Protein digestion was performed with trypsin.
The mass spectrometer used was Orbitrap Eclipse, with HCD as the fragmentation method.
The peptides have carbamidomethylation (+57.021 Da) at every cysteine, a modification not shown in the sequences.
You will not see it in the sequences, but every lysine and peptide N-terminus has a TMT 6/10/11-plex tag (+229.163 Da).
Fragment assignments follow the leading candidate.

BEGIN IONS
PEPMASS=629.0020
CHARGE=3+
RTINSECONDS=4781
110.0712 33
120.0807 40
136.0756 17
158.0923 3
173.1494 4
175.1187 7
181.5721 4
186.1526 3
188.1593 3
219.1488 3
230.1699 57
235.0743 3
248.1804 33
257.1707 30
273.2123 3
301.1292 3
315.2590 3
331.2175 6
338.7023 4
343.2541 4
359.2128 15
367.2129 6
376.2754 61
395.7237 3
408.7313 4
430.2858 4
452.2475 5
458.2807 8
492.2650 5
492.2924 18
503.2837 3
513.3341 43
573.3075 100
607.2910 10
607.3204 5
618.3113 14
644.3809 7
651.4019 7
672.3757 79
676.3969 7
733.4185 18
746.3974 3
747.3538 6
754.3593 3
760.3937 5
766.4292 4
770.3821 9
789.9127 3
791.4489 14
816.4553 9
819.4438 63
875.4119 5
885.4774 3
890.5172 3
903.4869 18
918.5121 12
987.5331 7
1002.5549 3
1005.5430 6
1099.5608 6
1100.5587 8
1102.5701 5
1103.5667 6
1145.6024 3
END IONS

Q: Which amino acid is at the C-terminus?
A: Lysine, written K.

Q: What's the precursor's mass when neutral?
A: The value is 1883.984 Da, the product of (m/z − 1.00728) and 3.

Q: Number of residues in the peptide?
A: The peptide is 12 residues long.

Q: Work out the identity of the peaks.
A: 376.2754 is y1; 513.3341 is y2; 257.1707 is y2^2; 676.3969 is y3; 338.7023 is y3^2; 733.4185 is y4; 367.2129 is y4^2; 607.3204 is y8^2; 359.2128 is b1; 458.2807 is b2; 573.3075 is b3; 672.3757 is b4; 819.4438 is b5; 918.5121 is b6; 1005.5430 is b7; 816.4553 is y5-CH4SO; 903.4869 is y6-CH4SO; 1002.5549 is y7-CH4SO; 987.5331 is b7-H2O; 1145.6024 is b9-CH4SO; 331.2175 is a1; 430.2858 is a2; 644.3809 is a4; 791.4489 is a5; 890.5172 is a6; 235.0743 is internal-SM(+15.99); 301.1292 is internal-YH; 110.0712 is imm(H); 120.0807 is imm(F); 136.0756 is imm(Y); 230.1699 is cleaved tag

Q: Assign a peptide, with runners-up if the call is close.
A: EVDVFVSM(+15.99)GYHK
ID confidence: almost certain, 99%

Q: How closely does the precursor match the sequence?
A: Theory gives m/z 629.0025; the error is then -0.8 ppm.